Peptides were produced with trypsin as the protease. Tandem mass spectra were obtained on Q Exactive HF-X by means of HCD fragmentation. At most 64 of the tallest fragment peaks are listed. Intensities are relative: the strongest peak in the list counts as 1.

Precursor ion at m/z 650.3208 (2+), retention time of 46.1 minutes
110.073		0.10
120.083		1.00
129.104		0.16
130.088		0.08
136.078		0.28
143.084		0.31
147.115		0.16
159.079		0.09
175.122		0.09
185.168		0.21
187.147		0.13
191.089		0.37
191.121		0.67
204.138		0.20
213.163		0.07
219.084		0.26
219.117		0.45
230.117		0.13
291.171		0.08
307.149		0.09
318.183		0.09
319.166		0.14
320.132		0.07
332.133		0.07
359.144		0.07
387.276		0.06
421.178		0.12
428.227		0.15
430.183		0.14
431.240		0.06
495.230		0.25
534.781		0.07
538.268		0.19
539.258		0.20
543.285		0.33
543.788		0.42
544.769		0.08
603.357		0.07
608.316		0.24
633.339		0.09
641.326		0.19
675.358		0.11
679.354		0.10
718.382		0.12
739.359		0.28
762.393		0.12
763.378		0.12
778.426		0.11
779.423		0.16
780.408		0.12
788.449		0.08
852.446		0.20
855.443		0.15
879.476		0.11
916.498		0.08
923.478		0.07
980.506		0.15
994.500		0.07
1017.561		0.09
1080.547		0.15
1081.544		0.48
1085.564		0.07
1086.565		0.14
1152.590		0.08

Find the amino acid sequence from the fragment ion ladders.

The precursor ion at m/z 650.3208 carries charge 2+, so its neutral mass is 1298.627 Da.

y fragments, read from the C-terminus, starting with one water and one proton (19.018):
y1 147.115: +128.097 = K
y2 204.138: +57.023 = G
y3 291.171: +87.033 = S
y5 495.230: +204.059 = a gap, perhaps G + M(+15.99)
y6 608.316: +113.086 = L/I
y7 739.359: +131.043 = M
y8 852.446: +113.087 = L/I
y9 923.478: +71.032 = A
y10 980.506: +57.028 = G
From: last y ion; to: whole peptide (MH+); difference: 319.13 = a gap (residues unknown)

b series | from N-terminus | start H+ (1.007):
b2 219.084: +218.077 = a gap, perhaps A + M(+15.99), or M + S
b3 320.132: +101.048 = T

Result: {218.077}TGALML{204.059}SGK, incomplete where a mass is shown. Any L could be I.

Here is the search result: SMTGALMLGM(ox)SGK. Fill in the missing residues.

218.077 = SM (calculated 218.073)
204.059 = GM(ox) (calculated 204.057)
Peptide mass: 1298.603 Da (calculated).

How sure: 0.99
Peak annotations: 147.12 [y1] | 204.14 [y2] | 291.17 [y3] | 495.23 [y5] | 608.32 [y6] | 739.36 [y7] | 852.45 [y8] | 923.48 [y9] | 980.51 [y10] | 219.08 [b2] | 320.13 [b3] | 129.10 [y1-H2O] | 130.09 [y1-NH3] | 421.18 [y4-NH3] | 675.36 [y7-CH4SO] | 788.45 [y8-CH4SO] | 1017.56 [y11-CH4SO] | 359.14 [b4-H2O] | 430.18 [b5-H2O] | 191.09 [a2] | 230.12 [internal TGA]